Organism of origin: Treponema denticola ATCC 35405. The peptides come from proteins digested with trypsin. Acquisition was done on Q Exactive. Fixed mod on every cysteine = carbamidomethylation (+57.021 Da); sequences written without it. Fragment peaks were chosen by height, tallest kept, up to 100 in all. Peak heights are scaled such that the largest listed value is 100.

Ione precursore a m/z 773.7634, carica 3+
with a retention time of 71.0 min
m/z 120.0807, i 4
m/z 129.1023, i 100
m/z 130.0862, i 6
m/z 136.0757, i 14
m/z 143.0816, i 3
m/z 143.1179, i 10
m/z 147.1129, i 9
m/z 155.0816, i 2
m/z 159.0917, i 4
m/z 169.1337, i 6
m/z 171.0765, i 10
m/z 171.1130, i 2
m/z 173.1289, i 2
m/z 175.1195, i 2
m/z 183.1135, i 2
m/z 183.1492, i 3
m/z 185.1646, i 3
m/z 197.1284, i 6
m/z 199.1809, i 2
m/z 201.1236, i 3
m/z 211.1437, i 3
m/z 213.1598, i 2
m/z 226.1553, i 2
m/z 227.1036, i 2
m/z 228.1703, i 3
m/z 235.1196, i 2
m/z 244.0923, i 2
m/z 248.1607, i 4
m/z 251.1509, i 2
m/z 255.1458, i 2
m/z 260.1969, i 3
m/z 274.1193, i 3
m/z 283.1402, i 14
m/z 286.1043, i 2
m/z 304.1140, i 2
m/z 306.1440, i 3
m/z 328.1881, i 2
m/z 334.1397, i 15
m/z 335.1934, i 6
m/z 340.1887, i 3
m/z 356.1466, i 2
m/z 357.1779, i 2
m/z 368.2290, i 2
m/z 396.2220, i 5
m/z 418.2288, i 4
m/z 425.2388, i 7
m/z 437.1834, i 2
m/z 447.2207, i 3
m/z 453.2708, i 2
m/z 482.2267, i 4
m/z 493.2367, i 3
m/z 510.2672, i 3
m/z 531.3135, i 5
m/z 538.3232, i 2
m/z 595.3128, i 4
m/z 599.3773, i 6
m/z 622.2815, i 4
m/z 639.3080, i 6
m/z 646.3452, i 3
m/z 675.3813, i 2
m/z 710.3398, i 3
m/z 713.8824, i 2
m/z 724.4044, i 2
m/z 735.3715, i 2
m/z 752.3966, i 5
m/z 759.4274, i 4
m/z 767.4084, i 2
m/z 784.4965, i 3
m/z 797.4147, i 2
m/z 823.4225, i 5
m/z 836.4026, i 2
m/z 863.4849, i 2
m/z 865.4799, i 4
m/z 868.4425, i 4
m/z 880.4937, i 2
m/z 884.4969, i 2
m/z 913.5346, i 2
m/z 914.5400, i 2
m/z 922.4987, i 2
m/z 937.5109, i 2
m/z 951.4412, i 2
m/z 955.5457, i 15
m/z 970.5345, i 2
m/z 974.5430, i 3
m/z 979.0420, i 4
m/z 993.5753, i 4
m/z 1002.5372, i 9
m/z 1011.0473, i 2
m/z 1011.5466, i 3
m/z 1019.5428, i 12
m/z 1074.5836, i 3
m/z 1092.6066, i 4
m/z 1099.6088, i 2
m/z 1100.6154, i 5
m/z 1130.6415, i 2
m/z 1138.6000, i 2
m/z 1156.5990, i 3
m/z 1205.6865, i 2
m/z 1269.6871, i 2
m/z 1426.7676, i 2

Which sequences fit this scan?
AVKPGQLNEILHPVIDIM[Oxidation]STK - 99%

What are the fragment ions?
129.10 y1-H2O; 955.55 y9-CH4SO; 283.14 PGQ internal; 1019.54 y9; 143.12 a2; 147.11 y1; 425.24 PVID internal; 130.09 y1-NH3; 639.31 PGQLNE internal; 335.19 y3; 531.31 y5-CH4SO; 396.22 b8-NH3^2; 823.42 y7; 595.31 y5; 418.23 y4-CH4SO; 759.43 y7-CH4SO; 1092.61 y10-CH4SO; 248.16 y2; 482.23 y4; 979.04 y18-CH4SO^2; 1156.60 y10; 510.27 PGQLN internal; 710.34 y6; 1011.55 y18^2 M+1; 646.35 y6-CH4SO; 937.51 b9; 357.18 LNE internal; 1205.69 y11-CH4SO; 171.11 b2; 1011.05 y18^2; 538.32 PVIDI internal; 922.50 y8; 1138.60 y10-H2O; 1269.69 y11; 328.19 VID internal

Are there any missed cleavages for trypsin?
There are none.

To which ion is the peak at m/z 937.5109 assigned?
The signal at m/z 937.5109 is annotated b9: the first 9 residues (AVKPGQLNE), charge 1+.

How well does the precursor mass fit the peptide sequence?
Calc. m/z 773.7629, error +0.7 ppm.

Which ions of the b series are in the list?
b2 and b9.